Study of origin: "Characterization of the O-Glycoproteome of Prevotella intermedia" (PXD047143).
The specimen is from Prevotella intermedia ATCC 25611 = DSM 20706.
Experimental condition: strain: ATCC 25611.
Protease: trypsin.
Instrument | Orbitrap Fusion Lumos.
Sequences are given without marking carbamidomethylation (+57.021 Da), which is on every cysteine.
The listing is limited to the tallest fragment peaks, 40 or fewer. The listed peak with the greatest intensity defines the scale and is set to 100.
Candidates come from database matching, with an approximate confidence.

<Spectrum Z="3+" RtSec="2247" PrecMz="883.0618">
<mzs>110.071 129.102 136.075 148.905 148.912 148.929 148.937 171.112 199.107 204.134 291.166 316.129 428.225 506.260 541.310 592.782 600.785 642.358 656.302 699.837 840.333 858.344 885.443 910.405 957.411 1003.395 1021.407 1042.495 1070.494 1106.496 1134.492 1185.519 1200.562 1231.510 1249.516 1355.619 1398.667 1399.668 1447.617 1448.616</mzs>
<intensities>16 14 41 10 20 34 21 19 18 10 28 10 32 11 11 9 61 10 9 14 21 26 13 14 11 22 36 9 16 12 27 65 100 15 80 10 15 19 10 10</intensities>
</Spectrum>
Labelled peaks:
m/z 204.134: y2 +GK
m/z 291.166: y3 +S
m/z 428.225: y4 +H
m/z 541.310: y5 +I
m/z 642.358: y6 +T
m/z 885.443: y8 +NE
m/z 1200.562: y10 +PW[+31.9898]
m/z 600.785: y10^2+
m/z 1398.667: y12 +PT
m/z 699.837: y12^2+
m/z 858.344: b6
m/z 1021.407: b7 +Y
m/z 1134.492: b8 +I
m/z 1249.516: b9 +D
m/z 1447.617: b11 +PT
m/z 129.102: y1-H2O
m/z 840.333: b6-H2O
m/z 957.411: b7-CH4SO
m/z 1003.395: b7-H2O
m/z 1070.494: b8-CH4SO
m/z 1185.519: b9-CH4SO
m/z 1231.510: b9-H2O
m/z 1106.496: a8
m/z 171.112: int. PT-CO
m/z 199.107: int. PT
m/z 316.129: int. PW[+31.9898]
m/z 110.071: immonium H
m/z 136.075: immonium Y
m/z 1399.668: y12 isotope
m/z 1448.616: b11 isotope
Putative peptide: EFM[+15.9949]RYDYIDPTPW[+31.9898]NETIHSGK
Confidence: probable, 90%
Other possibilities: none
PTMs: oxidation on M3 and dioxidation on W13
Molecular formula: C118H167N29O39S
Matched intensity: 84%
Bond coverage: 11 of 20
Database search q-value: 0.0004
Residues whose order the peaks leave open: E1-D6, P10-T11, P12-W13, N14-E15, G20-K21